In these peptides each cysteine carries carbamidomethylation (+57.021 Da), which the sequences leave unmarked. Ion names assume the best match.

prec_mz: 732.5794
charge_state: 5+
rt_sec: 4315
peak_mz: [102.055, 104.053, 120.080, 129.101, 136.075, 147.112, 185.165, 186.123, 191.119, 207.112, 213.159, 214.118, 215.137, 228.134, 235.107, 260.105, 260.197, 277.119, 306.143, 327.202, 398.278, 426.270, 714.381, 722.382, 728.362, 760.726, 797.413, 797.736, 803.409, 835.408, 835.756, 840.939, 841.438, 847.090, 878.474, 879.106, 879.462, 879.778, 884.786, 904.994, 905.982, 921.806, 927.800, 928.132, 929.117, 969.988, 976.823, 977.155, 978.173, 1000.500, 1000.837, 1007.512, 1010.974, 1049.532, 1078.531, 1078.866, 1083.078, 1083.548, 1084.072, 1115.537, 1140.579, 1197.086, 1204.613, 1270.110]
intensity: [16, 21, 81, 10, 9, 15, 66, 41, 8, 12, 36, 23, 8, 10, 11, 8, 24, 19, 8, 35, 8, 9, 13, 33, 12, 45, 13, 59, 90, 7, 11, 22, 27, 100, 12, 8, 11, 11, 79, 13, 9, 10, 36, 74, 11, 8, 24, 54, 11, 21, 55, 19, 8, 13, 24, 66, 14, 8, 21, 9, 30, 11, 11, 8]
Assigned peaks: y1 +K (147.112); y2 +L (260.197); y12^2 (728.362); y14^2 +PK (840.939); y15^2 +K (904.994); y19^2 (1083.078); y19^3 (722.382); y20^2 +D (1140.579); y20^3 (760.726); y21^2 +Q (1204.613); y21^3 (803.409); y22^3 +M (847.090); y23^3 +L (884.786); y24^3 +E (927.800); y25^3 +F (976.823); y26^3 +A (1000.500); y27^3 +F (1049.532); y28^3 +S (1078.531); b2 +VL (213.159); b3 +N (327.202); b4 +V (426.270); b8 (878.474); b9 +E (1007.512); y1-18 (129.101); b7-17 (714.381); a2 (185.165); a4 (398.278); internal NV-28 (186.123); internal SF-28 (207.112); internal NV (214.118); internal LN (228.134); internal SF (235.107); internal MQ (260.105); internal FE (277.119); internal SFA (306.143); immonium E (102.055); immonium M (104.053); immonium F (120.080); y14^2 iso1 (841.438); y24^3 iso1 (928.132); y25^3 iso1 (977.155); y26^3 iso1 (1000.837); y28^3 iso1 (1078.866)
Assignment: VLNVSFAFELMQDGGLEKPKPRPEDIVNCDLK
Estimated confidence: 99%
PTMs: only the fixed ones; Calculated mass: 3657.8535 Da; From protein: Alpha-parvin (PARVA, Q9NVD7)

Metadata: Taxonomy: Homo sapiens. Protease: trypsin. The fragments were produced by HCD.